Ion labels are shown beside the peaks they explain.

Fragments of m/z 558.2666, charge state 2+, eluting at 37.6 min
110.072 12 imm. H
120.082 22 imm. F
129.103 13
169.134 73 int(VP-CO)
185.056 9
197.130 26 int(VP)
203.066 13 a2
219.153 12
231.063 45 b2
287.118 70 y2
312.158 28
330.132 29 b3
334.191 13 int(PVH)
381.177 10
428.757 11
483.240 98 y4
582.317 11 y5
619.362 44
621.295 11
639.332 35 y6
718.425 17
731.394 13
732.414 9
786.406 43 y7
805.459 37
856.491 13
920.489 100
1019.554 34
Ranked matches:
1. DDVFGVPVHM [0.99]
PTMs: none; Precursor mass error: +6.2 ppm; Share of listed intensity explained: 57%; Bonds covered: 6 of 9; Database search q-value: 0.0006; Order taken from the database: P7-V8, H9-M10

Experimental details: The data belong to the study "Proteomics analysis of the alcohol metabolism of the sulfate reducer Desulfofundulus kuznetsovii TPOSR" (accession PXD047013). Derived from Desulfofundulus sp. TPOSR. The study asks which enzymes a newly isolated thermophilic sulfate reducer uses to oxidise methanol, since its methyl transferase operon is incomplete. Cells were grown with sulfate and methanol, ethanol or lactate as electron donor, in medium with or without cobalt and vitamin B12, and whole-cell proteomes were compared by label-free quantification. Sample conditions: strain: TPOSR (DSM 110707); genome: GCF_011393055.1; material: cells; treatment: lactate (20 mM) as electron donor; time: mid-exponential phase. The digestion used trypsin. Instrument: Orbitrap Exploris 480, HCD.